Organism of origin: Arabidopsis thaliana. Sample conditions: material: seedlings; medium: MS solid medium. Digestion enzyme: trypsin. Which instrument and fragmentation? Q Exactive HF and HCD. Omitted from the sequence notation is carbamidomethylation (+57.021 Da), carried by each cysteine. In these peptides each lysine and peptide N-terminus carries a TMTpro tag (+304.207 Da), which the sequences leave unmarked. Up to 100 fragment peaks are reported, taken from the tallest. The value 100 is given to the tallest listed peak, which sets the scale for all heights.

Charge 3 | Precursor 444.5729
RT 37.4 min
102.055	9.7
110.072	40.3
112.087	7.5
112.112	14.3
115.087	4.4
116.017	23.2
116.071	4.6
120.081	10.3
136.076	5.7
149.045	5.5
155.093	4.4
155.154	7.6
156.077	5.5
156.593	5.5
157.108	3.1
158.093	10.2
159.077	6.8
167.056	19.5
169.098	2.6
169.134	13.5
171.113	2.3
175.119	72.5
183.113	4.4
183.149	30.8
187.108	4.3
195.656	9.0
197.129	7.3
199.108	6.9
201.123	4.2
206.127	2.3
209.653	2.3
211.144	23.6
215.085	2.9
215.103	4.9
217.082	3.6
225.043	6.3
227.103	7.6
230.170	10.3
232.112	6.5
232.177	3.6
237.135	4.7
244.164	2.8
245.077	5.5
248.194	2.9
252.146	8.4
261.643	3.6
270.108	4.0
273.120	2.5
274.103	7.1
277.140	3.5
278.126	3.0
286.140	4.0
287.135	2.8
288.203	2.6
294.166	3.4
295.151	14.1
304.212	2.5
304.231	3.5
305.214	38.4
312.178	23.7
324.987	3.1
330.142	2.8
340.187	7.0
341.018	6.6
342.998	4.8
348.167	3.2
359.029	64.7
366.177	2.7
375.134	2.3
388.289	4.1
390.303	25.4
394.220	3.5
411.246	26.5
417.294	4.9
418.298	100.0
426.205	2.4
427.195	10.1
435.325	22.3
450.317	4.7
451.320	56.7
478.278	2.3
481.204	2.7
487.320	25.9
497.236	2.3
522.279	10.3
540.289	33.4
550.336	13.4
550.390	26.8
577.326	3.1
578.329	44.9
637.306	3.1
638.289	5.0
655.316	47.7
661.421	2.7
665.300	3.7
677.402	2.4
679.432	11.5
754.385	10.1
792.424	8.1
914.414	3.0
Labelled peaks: 175.119 [y1] | 312.178 [y2] | 156.593 [y2(2+)] | 411.246 [y3] | 206.127 [y3(2+)] | 540.289 [y4] | 655.316 [y5] | 754.385 [y6] | 914.414 [y7] | 418.298 [b1] | 578.329 [b2] | 677.402 [b3] | 792.424 [b4] | 157.108 [y1-18] | 158.093 [y1-17] | 294.166 [y2-18] | 295.151 [y2-17] | 394.220 [y3-17] | 522.279 [y4-18] | 261.643 [y4-18(2+)] | 637.306 [y5-18] | 638.289 [y5-17] | 390.303 [a1] | 550.336 [a2] | 187.108 [int. VD-28] | 215.103 [int. VD] | 217.082 [int. DE-28] | 237.135 [int. VH] | 245.077 [int. DE] | 348.167 [int. EVH-18] | 366.177 [int. EVH] | 375.134 [int. CVD] | 481.204 [int. DEVH] | 102.055 [immonium E] | 110.072 [immonium H] | 112.087 [immonium R-17] | 305.214 [tag ion]
Sequence: LCVDEVHR [0.99]
Theoretical neutral mass: 1330.6988 Da; Precursor error: -1.5 ppm; Explained intensity: 51%; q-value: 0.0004; Measured neutral mass: 1330.697 Da; Order not fixed by the main ion series: none